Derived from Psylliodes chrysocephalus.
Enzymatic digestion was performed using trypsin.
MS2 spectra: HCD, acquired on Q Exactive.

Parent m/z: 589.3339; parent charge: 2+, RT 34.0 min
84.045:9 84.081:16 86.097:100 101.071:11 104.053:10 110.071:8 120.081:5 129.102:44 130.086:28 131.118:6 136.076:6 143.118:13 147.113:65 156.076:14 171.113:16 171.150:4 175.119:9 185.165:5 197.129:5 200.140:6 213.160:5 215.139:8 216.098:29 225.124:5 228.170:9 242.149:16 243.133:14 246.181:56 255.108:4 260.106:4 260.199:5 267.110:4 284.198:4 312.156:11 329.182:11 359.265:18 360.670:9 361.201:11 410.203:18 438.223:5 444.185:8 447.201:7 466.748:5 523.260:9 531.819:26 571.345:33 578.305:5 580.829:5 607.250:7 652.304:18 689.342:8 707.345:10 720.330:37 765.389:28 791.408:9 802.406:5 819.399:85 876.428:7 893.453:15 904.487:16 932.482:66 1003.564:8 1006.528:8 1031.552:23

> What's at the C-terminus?
K (lysine).

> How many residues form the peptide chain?
10 residues.

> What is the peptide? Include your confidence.
DRGDYLVIVK
Match probability: 0.99

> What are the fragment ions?
84.081 (imm K-NH3), 86.097 (imm L/I), 129.102 (y1-H2O), 130.086 (y1-NH3), 136.076 (imm Y), 147.113 (y1), 185.165 (internal-LV-CO), 213.160 (internal-LV), 228.170 (y2-H2O), 246.181 (y2), 255.108 (b2-NH3), 359.265 (y3), 360.670 (b6++), 410.203 (b7++), 444.185 (b4), 466.748 (b8++), 531.819 (y9++), 607.250 (b5), 720.330 (b6), 791.408 (a7), 819.399 (b7), 904.487 (a8), 932.482 (b8), 1003.564 (a9), 1031.552 (b9)